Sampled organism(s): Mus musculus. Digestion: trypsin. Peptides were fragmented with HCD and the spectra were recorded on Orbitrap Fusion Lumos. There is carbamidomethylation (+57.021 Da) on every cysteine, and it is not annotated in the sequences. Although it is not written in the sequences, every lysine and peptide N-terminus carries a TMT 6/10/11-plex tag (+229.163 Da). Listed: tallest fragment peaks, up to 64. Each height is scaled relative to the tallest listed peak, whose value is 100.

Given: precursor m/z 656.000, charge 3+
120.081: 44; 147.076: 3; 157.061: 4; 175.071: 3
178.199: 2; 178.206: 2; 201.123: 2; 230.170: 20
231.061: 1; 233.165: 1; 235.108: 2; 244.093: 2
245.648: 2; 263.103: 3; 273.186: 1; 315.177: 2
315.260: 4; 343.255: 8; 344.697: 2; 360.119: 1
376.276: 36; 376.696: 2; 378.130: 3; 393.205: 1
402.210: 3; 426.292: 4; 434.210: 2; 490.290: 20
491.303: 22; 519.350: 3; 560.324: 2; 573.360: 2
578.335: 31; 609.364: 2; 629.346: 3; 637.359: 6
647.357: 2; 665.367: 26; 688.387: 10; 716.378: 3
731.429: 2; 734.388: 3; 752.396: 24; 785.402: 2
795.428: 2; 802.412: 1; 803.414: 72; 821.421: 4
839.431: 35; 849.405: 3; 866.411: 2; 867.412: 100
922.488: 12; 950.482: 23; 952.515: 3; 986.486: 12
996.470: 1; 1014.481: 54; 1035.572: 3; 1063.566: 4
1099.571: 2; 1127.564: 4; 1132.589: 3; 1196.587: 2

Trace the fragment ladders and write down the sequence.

The precursor at m/z 656.000 with charge 3+ has a neutral mass of 1964.978 Da.

With water plus a proton (19.018) as the starting point, the y ladder from the C-terminus reads:
y1 376.276: +357.258 = K(+229.16)
y2 491.303: +115.027 = D
y3 578.335: +87.032 = S
y4 665.367: +87.032 = S
y6 839.431: +174.064 = possibly S + S
y7 952.515: +113.084 = L/I
Step from the last y ion to MH+: 1013.47 = a gap that this step does not resolve

Start at 1.007 (a proton) and follow the b series from the N-terminus:
b1 343.255: +342.248 = L/I with the terminal +229.16
b2 490.290: +147.035 = M(+15.99)
b3 637.359: +147.069 = F
b5 867.412: +230.053 = possibly D + D
b6 1014.481: +147.069 = F
b7 1127.564: +113.083 = L/I

Reading, N- to C-terminus: LM[Oxidation]F<230.053>FL<174.064>SSDK (unresolved stretches are given as masses). L stands for leucine or isoleucine, which have the same mass.

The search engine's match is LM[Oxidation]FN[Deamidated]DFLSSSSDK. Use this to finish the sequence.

- N[Deamidated]D: calculated 230.054, observed 230.053
- SS: calculated 174.064, observed 174.064
Total: 1964.981 Da calculated, 1964.978 Da from the precursor.

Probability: 0.85
Identified fragments: immonium F (120.081) | int. SS-CO (147.076) | int. SS-H2O (157.061) | int. SS (175.071) | int. LS (201.123) | tag ion (230.170) | int. N[Deamidated]D (231.061) | int. FN[Deamidated]-CO (235.108) | int. FN[Deamidated] (263.103) | a1 (315.260) | b1 (343.255) | y1 (376.276) | int. FN[Deamidated]D (378.130) | b2-CH4SO (426.292) | b2 (490.290) | y2 (491.303) | y3-H2O (560.324) | b3-CH4SO (573.360) | y3 (578.335) | a3 (609.364) | b3 (637.359) | y4-H2O (647.357) | y4 (665.367) | b4-CH4SO (688.387) | b5-CH4SO (803.414) | y6-H2O (821.421) | y6 (839.431) | b5-H2O (849.405) | b5 (867.412) | b6-CH4SO (950.482) | y7 (952.515) | a6 (986.486) | b6-H2O (996.470) | b6 (1014.481) | b7-CH4SO (1063.566) | a7 (1099.571) | b7 (1127.564) | b8-H2O (1196.587)